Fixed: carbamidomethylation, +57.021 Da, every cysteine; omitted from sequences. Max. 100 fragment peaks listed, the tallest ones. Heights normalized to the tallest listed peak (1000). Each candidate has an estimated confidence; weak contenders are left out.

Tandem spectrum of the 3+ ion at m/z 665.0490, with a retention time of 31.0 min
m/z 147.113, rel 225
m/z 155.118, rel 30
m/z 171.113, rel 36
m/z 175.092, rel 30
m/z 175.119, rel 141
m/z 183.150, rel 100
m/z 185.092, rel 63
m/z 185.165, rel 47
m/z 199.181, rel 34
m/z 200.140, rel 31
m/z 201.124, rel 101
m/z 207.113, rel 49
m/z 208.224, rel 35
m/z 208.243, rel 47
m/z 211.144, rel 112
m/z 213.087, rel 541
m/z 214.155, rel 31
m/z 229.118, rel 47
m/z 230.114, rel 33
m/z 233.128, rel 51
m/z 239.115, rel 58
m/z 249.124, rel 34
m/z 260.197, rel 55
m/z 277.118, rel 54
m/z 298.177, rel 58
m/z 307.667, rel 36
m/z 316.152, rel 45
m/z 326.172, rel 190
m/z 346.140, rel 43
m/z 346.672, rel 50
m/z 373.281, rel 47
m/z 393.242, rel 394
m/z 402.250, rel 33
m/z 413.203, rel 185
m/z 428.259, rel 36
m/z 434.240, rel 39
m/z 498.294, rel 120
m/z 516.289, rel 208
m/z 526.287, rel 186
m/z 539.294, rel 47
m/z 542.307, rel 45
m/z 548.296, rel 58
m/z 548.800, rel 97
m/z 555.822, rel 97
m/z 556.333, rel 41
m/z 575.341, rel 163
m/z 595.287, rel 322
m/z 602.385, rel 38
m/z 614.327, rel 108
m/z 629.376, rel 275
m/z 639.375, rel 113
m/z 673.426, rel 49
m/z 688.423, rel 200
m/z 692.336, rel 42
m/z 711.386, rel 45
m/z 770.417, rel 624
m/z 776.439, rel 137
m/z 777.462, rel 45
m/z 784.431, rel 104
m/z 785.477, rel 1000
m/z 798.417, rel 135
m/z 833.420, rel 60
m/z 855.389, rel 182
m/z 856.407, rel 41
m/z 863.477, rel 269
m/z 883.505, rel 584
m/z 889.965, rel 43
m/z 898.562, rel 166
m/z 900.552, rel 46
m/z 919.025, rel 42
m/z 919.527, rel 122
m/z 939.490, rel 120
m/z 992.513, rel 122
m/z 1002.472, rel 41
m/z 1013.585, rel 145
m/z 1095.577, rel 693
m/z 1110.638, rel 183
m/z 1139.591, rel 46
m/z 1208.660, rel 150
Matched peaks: {"785.48": "y7", "1095.58": "b10", "770.42": "b7", "883.51": "b8", "213.09": "int. PD", "393.24": "y7^2+", "147.11": "y1", "688.42": "y6", "326.17": "int. DLP", "526.29": "int. PLSDI", "413.20": "int. PLSD", "1110.64": "y10", "898.56": "y8", "575.34": "y5", "1208.66": "b11", "1013.59": "y9", "498.29": "y9-H2O^2+", "639.38": "int. PLSDIL", "211.14": "int. LP", "201.12": "int. VT", "183.15": "int. LP-CO", "555.82": "y10^2+", "185.09": "int. PD-CO", "548.30": "b10^2+", "298.18": "int. PLS", "260.20": "y2", "229.12": "int. LD", "373.28": "y3", "539.29": "b10-H2O^2+", "316.15": "int. LSD", "542.31": "b5", "919.03": "y16^2+", "230.11": "int. TQ"}
Ranking:
#1 GVTQRLDLPDLPLSDILK	99%
PTMs: none
Formula: C89H153N23O28
Explained intensity: 65%
Bond coverage: 12 of 17
Taxon: Homo sapiens
Residues the ladder does not order: G1-V2, T3-R5, L6-D7, S14-D15

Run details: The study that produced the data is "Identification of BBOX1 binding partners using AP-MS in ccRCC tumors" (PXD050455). Taxon: Homo sapiens. Sample conditions: material: cell-derived xenograft tumor; extract: HA-agarose immunoprecipitate, tryptic digest. Proteins were digested with trypsin. Setup: Q Exactive HF, HCD.